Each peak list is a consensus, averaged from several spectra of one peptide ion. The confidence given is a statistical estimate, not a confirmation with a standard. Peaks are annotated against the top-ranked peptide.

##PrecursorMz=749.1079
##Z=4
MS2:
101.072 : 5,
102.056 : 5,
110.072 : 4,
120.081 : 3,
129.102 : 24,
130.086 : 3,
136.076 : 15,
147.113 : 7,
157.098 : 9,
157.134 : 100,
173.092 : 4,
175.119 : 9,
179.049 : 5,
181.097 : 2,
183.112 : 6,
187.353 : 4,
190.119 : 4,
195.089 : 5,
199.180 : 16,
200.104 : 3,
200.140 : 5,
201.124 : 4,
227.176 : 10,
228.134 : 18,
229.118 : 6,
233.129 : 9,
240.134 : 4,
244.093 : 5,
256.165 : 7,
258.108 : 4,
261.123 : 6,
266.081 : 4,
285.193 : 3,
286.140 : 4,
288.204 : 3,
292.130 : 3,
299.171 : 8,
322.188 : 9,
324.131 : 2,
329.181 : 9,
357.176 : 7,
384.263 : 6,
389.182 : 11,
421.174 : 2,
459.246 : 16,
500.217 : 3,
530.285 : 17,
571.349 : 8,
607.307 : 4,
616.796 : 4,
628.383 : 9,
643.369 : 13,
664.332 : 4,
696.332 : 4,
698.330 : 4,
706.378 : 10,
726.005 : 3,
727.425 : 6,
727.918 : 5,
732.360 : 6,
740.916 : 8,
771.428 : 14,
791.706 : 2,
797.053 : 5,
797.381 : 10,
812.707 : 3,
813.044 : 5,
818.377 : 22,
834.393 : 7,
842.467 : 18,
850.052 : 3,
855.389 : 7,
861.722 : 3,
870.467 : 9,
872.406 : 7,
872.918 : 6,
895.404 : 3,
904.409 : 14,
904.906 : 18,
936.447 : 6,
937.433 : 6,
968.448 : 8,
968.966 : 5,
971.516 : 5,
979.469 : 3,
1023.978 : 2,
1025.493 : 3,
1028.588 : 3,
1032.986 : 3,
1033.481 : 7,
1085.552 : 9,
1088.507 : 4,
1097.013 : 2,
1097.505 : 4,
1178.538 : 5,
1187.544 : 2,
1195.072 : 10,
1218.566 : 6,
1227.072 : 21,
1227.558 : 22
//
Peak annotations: 101.072 is imm(Q), 102.056 is imm(E), 110.072 is imm(H), 120.081 is imm(F), 129.102 is internal-GV-CO, 136.076 is imm(Y), 157.098 is internal-GV, 157.134 is a2, 175.119 is y1, 200.104 is internal-AQ, 201.124 is internal-VE-CO, 228.134 is internal-AGV, 229.118 is internal-VE, 233.129 is internal-PY-CO, 244.093 is internal-NE, 256.165 is b3, 258.108 is internal-QE, 261.123 is internal-PY, 286.140 is internal-GVE, 292.130 is internal-YQ, 322.188 is y2, 357.176 is internal-AGVE, 389.182 is internal-PYQ, 421.174 is internal-YQE, 459.246 is y3, 530.285 is y4, 616.796 is y10²⁺, 643.369 is y5, 698.330 is y11²⁺, 771.428 is y6, 818.377 is y20³⁺, 842.467 is y7, 872.406 is b16-H2O²⁺, 872.918 is b16-NH3²⁺, 895.404 is y15-H2O²⁺, 904.409 is y15²⁺, 904.906 is y15²⁺ isotope, 936.447 is y16-CH4SO²⁺, 968.448 is y16²⁺, 968.966 is y16²⁺ isotope, 971.516 is y8, 1023.978 is y17-H2O²⁺, 1032.986 is y17²⁺, 1033.481 is y17²⁺ isotope, 1085.552 is y9, 1088.507 is y18-NH3²⁺, 1097.013 is y18²⁺, 1097.505 is y18²⁺ isotope, 1178.538 is y19²⁺, 1195.072 is y20-CH4SO²⁺, 1218.566 is y20-NH3²⁺, 1227.072 is y20²⁺, 1227.558 is y20²⁺ isotope
Proposed sequence: AIAGVEPYQEKPGEEYM(ox)NEAQLAHFR - 99%
Modified residues: oxidation on M17 | Chemical formula: C132H197N35O43S | Share of listed intensity explained: 69% | Bonds covered: 18 of 25

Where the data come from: The sample under study is from Escherichia coli. For these spectra the fragmentation method was HCD.